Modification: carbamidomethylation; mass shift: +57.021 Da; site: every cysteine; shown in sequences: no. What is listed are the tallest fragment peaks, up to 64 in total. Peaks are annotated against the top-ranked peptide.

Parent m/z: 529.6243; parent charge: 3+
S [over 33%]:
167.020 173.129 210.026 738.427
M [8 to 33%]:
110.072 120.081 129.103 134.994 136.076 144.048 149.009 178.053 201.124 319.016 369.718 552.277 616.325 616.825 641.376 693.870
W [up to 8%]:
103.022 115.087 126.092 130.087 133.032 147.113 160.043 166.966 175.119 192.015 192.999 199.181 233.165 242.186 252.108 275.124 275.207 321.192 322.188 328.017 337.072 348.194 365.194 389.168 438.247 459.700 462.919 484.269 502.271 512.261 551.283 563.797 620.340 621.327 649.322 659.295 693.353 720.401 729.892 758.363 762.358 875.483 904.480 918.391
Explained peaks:
mz,ion
175.119,y1
641.376,y6
321.192,y6++
738.427,y7
369.718,y7++
875.483,y8
438.247,y8++
563.797,y10++
620.340,y11++
693.870,y12++
462.919,y12+++
201.124,b2
348.194,b3
173.129,a2
365.194,int. INH
389.168,int. NHH
512.261,int. FINH
110.072,imm(H)
120.081,imm(F)
Peptide call: SLFINHHPPGQIAR
Confidence in the match: very high, 99%
Modifications: none; Theoretical neutral mass: 1585.8477 Da; Share of listed intensity explained: 33%; Bond coverage: 7 of 13; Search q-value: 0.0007; Protein match: Cyclin-Y (CCNY, Q8ND76); Position in protein: 83-96

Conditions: Sample origin: Homo sapiens. The sample: treatment: anti-DDX4 immunoprecipitation; extract: immunoprecipitate. The proteins underwent trypsin digestion. The peptide ions were fragmented by HCD; the mass spectrometer was LTQ Orbitrap Elite.